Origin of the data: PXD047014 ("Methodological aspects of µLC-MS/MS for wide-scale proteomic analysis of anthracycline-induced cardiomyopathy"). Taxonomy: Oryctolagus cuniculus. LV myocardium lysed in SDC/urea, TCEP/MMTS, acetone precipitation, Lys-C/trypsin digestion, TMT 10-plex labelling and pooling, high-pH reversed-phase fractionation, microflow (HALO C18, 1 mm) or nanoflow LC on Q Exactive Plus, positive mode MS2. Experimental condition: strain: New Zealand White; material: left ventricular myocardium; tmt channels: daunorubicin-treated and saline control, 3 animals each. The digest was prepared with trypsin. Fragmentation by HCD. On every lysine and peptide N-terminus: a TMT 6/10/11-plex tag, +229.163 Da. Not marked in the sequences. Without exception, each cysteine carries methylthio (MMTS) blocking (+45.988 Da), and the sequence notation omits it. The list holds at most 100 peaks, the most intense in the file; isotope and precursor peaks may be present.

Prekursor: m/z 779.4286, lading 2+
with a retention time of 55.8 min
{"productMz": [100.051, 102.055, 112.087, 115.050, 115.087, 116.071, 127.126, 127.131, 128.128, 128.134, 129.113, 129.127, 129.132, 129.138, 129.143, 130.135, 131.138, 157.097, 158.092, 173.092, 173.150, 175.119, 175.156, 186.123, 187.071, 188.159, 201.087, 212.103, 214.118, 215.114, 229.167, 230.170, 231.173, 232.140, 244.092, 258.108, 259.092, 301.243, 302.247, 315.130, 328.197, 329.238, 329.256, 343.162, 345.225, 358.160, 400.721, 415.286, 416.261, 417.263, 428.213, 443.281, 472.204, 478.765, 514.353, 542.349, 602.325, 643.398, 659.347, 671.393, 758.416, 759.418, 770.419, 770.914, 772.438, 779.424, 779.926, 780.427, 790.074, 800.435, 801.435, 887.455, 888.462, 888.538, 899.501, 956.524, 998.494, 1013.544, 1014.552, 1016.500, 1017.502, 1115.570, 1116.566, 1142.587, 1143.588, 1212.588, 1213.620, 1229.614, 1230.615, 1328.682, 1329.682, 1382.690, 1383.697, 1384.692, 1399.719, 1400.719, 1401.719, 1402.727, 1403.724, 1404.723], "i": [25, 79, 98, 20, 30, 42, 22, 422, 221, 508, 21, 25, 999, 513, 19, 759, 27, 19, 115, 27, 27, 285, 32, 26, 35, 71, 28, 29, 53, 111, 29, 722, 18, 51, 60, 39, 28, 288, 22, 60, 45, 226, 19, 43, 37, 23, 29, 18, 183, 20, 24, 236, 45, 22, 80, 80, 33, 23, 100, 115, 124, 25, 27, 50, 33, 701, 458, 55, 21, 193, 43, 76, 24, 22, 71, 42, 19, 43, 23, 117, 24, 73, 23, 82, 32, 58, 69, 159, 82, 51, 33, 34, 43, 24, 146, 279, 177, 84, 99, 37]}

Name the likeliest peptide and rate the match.
VNVEEVGGEALGR, probability 99%

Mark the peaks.
Imm-E at 102.055, Imm-R-NH3 at 112.087, int(GG) at 115.050, reporter at 127.126, reporter at 127.131, reporter at 128.128, reporter at 128.134, Imm-R at 129.113, reporter at 129.127, reporter at 129.132, reporter at 129.138, reporter at 129.143, reporter at 130.135, reporter at 131.138, int(VG) at 157.097, y(1)-NH3 at 158.092, int(EA-CO) at 173.092, y(1) at 175.119, int(NV-CO) at 186.123, int(GE) at 187.071, int(EA) at 201.087, int(NV) at 214.118, y(2)-NH3 at 215.114, intact tag at 230.170, intact tag isotope at 231.173, y(2) at 232.140, int(GGE) at 244.092, int(GEA) at 258.108, int(EE) at 259.092, a(1) at 301.243, a(1) isotope at 302.247, int(GGEA) at 315.130, y(3)-NH3 at 328.197, b(1) at 329.238, int(NVE) at 343.162, y(3) at 345.225, int(VEE) at 358.160, a(2) at 415.286, y(4) at 416.261, y(4) isotope at 417.263, b(2) at 443.281, int(NVEE) at 472.204, a(3) at 514.353, b(3) at 542.349, y(6) at 602.325, a(4) at 643.398, y(7) at 659.347, b(4) at 671.393, y(8) at 758.416, y(8) isotope at 759.418, precursor-H2O++ at 770.419, precursor-NH3++ at 770.914, a(5) at 772.438, precursor++ at 779.424, precursor++ isotope at 779.926, precursor++ 2nd isotope at 780.427, b(5) at 800.435, b(5) isotope at 801.435, y(9) at 887.455, y(9) isotope at 888.462, b(6) at 899.501, b(7) at 956.524, y(10)-H2O at 998.494, b(8) at 1013.544, b(8) isotope at 1014.552, y(10) at 1016.500, y(10) isotope at 1017.502, y(11) at 1115.570, y(11) isotope at 1116.566, b(9) at 1142.587, b(9) isotope at 1143.588, y(12)-NH3 at 1212.588, b(10) at 1213.620, y(12) at 1229.614, y(12) isotope at 1230.615

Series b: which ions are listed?
b1, b2, b3, b4, b5, b6, b7, b8, b9 and b10.